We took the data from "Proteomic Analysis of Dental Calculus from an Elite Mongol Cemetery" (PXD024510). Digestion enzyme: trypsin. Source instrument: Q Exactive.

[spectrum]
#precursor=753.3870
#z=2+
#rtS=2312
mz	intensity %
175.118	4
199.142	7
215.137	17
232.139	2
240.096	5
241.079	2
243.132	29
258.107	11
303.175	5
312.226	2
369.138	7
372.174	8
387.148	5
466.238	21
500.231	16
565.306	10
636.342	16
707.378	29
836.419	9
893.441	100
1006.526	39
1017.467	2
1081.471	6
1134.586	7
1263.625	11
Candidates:
1. IEEQLGEAAVYAGR, 0.99
Mods: none; Share of listed intensity explained: 95%; Observed mass: 1504.759 Da; Order not fixed by the main ion series: I1-E2
Explained peaks: y1 = 175.118, a2 = 215.137, y2 = 232.139, int EQ-H2O = 240.096, b2 = 243.132, int EQ = 258.107, y3 = 303.175, int EEQ-H2O = 369.138, b3 = 372.174, int EEQ = 387.148, y4 = 466.238, b4 = 500.231, y5 = 565.306, y6 = 636.342, y7 = 707.378, y8 = 836.419, y9 = 893.441, y10 = 1006.526, y11 = 1134.586, y12 = 1263.625